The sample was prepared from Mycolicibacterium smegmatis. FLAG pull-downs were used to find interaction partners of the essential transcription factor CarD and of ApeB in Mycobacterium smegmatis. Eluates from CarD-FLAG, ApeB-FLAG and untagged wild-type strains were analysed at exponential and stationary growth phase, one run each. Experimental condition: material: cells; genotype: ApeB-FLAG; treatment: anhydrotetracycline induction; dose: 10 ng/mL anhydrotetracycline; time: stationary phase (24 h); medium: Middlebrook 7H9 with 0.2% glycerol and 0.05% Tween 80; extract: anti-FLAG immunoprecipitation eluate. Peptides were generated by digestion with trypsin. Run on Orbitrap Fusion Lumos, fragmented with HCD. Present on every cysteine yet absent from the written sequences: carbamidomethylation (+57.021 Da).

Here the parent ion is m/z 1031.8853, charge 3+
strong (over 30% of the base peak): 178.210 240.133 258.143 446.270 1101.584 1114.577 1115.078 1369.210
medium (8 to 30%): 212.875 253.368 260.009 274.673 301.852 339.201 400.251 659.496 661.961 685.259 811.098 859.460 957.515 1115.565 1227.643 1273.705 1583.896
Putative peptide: GVTVPADLLGAADDLSRLLDELGGALDATVR [fairly high, 90%]
Modified residues: none | Formula: C133H225N37O47 | Monoisotopic mass: 3092.6354 Da | Error: -0.4 ppm | Matched intensity: 54% | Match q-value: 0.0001 | Measured neutral mass: 3092.634 Da
Fragment assignments: [(446.270, "y4"), (859.460, "y9"), (1101.584, "y11"), (957.515, "y18^2"), (1114.577, "y22^2"), (1369.210, "y27^2"), (258.143, "b3"), (240.133, "b3-18"), (339.201, "b4-18"), (1115.078, "y22^2+i")]